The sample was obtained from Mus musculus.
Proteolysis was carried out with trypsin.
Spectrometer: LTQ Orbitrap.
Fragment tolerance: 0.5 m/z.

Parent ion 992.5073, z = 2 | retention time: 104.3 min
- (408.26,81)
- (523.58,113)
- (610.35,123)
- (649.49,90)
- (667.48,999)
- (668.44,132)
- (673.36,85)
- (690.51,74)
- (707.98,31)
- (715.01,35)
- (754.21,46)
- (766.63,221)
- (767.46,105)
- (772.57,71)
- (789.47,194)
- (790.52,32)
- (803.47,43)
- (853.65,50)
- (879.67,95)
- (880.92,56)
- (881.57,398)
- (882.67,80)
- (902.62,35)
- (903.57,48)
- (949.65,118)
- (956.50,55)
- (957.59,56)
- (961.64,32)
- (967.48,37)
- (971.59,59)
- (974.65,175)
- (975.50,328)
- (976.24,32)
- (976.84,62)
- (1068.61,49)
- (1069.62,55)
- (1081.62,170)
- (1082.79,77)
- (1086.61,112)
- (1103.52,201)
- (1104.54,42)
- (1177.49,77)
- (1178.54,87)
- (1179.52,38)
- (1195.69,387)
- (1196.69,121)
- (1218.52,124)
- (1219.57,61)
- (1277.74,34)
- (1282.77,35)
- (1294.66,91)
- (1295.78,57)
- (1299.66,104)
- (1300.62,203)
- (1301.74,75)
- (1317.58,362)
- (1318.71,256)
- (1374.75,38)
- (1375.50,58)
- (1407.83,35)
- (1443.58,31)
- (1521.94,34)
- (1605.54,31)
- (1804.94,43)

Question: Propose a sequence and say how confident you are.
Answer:
#1 DFVTNLVNSLDVGSDNIR[Label:13C(6)], 0.99

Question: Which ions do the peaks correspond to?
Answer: 408.26 -> y3; 523.58 -> y4; 610.35 -> y5; 649.49 -> y6-H2O; 667.48 -> y6; 668.44 -> y6 13C; 673.36 -> b6-NH3; 690.51 -> b6; 766.63 -> y7; 767.46 -> y7 13C; 772.57 -> b7-NH3; 789.47 -> b7; 790.52 -> b7 13C; 881.57 -> y8; 882.67 -> y8 13C; 903.57 -> b8; 1081.62 -> y10; 1082.79 -> y10 13C; 1086.61 -> b10-NH3; 1103.52 -> b10; 1104.54 -> b10 13C; 1177.49 -> y11-H2O; 1178.54 -> y11-NH3; 1179.52 -> y11-NH3 13C; 1195.69 -> y11; 1196.69 -> y11 13C; 1218.52 -> b11; 1219.57 -> b11 13C; 1277.74 -> y12-NH3; 1294.66 -> y12; 1295.78 -> y12 13C; 1299.66 -> b12-H2O; 1300.62 -> b12-NH3; 1301.74 -> b12-NH3 13C; 1317.58 -> b12; 1318.71 -> b12 13C; 1374.75 -> b13; 1407.83 -> y13; 1521.94 -> y14

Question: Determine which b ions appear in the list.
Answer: b6, b7, b8, b10, b11, b12 and b13.

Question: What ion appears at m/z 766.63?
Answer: m/z 766.63, ion y7, the last 7 residues (VGSDNIR), charge 1+.

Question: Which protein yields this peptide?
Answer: Collagen alpha-3(VI) chain (Col6a3, E9PWQ3), residues 659 to 676.